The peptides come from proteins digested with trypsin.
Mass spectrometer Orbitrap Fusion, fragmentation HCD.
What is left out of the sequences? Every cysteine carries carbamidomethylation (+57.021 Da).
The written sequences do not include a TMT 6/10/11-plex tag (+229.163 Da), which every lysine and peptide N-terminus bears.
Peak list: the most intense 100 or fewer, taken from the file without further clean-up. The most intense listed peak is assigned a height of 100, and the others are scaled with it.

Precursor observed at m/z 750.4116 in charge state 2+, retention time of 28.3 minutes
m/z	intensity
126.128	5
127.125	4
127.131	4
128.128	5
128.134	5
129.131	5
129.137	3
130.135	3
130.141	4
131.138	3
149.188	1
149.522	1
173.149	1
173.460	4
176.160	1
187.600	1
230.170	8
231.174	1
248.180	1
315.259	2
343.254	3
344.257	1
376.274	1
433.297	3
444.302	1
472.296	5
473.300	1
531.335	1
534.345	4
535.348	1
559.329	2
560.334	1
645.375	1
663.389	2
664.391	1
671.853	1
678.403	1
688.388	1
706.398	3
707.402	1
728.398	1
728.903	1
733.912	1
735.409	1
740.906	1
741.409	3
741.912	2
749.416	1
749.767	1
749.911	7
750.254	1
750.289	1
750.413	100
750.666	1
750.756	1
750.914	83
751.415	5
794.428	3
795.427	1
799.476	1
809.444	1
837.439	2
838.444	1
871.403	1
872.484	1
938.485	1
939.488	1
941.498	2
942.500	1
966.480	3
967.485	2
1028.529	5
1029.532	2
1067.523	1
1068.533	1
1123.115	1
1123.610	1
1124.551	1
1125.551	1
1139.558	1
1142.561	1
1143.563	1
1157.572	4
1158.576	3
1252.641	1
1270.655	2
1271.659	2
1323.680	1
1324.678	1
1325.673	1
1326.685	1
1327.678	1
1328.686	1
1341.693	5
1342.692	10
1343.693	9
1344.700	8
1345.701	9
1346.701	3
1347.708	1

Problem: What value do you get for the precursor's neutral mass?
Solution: 1498.809 Da [(m/z − 1.00728) × 2].

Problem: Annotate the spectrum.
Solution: 376.274 = y1 | 433.297 = y2 | 534.345 = y3 | 663.389 = y4 | 794.428 = y5 | 941.498 = y6 | 1028.529 = y7 | 1157.572 = y8 | 343.254 = b1 | 472.296 = b2 | 559.329 = b3 | 706.398 = b4 | 837.439 = b5 | 966.480 = b6 | 1067.523 = b7 | 1124.551 = b8 | 645.375 = y4-H2O | 1139.558 = y8-H2O | 688.388 = b4-H2O | 315.259 = a1 | 444.302 = a2 | 531.335 = a3 | 678.403 = a4 | 809.444 = a5 | 938.485 = a6 | 741.409 = precursor-H2O²⁺ | 750.413 = precursor²⁺ | 230.170 = cleaved tag | 126.128 = reporter ion | 127.125 = reporter ion | 127.131 = reporter ion | 128.128 = reporter ion | 128.134 = reporter ion | 129.131 = reporter ion | 129.137 = reporter ion | 130.135 = reporter ion | 130.141 = reporter ion | 131.138 = reporter ion | 231.174 = cleaved tag 13C | 344.257 = b1 13C | 473.300 = b2 13C | 535.348 = y3 13C | 560.334 = b3 13C | 664.391 = y4 13C | 707.402 = b4 13C | 741.912 = precursor-H2O²⁺ 13C | 750.914 = precursor²⁺ 13C | 751.415 = precursor²⁺ 13C2 | 795.427 = y5 13C | 838.444 = b5 13C | 939.488 = a6 13C | 942.500 = y6 13C | 967.485 = b6 13C | 1029.532 = y7 13C | 1068.533 = b7 13C | 1125.551 = b8 13C | 1158.576 = y8 13C

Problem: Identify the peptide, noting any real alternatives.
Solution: LESFMETGK
Match confidence: near certain

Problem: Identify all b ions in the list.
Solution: b1, b2, b3, b4, b5, b6, b7 and b8.